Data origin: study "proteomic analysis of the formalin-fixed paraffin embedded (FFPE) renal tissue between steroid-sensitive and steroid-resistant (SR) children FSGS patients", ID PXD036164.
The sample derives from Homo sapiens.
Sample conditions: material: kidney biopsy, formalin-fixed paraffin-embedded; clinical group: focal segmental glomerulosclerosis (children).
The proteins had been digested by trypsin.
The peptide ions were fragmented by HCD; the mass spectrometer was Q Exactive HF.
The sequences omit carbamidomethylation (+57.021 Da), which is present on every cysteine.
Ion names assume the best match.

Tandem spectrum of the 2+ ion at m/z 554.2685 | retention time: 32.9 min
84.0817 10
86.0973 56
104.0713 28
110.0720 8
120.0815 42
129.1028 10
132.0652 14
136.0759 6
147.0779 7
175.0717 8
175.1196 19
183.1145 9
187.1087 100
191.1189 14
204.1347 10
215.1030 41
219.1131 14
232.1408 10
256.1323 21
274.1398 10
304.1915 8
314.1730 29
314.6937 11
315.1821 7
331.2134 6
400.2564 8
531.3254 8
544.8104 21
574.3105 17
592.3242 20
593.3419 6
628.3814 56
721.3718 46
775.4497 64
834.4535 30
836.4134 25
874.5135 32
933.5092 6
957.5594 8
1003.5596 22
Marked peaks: 175.1196 y1, 574.3105 y4, 721.3718 y5, 836.4134 y6, 120.0815 immonium F
What it could be:
#1 DGVDFGK[Formyl]WR	90%
Modified residues: formylation on K7 | Chemical formula: C50H70N14O15 | Monoisotopic mass: 1106.5145 Da | Precursor error: +7.2 ppm | Intensity explained: 17% | Cleavages seen: 4 of 8 | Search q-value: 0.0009 | From protein: Fructose-bisphosphate aldolase B (ALDOB, P05062) | Residues: 141-149 | Taxon: Homo sapiens | Residues the ladder does not order: D1-V3, G6-W8